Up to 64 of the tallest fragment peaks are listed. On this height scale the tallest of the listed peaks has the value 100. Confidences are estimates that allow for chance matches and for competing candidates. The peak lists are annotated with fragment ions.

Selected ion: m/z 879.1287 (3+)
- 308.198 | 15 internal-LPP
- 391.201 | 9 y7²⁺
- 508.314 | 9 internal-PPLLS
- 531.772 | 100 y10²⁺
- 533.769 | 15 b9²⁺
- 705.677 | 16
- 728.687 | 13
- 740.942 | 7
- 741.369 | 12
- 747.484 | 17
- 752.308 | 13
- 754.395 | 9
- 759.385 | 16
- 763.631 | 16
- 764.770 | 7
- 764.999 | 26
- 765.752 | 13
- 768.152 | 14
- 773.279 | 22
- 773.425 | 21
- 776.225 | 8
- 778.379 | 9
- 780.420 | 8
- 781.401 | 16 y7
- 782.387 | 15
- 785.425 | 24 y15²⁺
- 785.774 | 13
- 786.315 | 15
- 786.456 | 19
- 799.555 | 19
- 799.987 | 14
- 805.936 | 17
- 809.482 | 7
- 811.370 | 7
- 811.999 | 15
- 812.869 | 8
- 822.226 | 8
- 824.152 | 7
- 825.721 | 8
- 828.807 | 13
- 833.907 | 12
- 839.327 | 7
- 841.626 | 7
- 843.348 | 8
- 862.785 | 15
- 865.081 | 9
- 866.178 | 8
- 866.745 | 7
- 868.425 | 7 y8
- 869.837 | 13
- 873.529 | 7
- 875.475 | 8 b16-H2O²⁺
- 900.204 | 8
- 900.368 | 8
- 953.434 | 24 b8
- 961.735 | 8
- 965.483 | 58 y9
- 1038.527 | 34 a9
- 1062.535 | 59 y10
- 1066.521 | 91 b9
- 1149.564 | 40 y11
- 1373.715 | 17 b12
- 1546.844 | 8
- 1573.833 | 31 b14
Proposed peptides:
* (-17.03)-QDLRAEEQLPPLLSPPSPSTPHSR, probability 90%
Formula: C115H183N33O38
Theoretical neutral mass: 2634.3402 Da
Error: +9.1 ppm
Share of listed intensity explained: 50%
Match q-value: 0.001
Observed mass: 2634.364 Da
Order taken from the database: Q1-Q8, P10-L12, P18-R24

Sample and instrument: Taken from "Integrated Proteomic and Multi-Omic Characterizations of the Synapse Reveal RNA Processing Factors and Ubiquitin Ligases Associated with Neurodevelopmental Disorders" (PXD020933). Species in the dataset: Homo sapiens and Mus musculus. Conditions of this sample: material: cortex; genotype: wild type; treatment: immunoprecipitation with anti-CUL3; time: adult; extract: immunoprecipitate. Enzyme: trypsin. MS2 spectra: HCD, acquired on Q Exactive.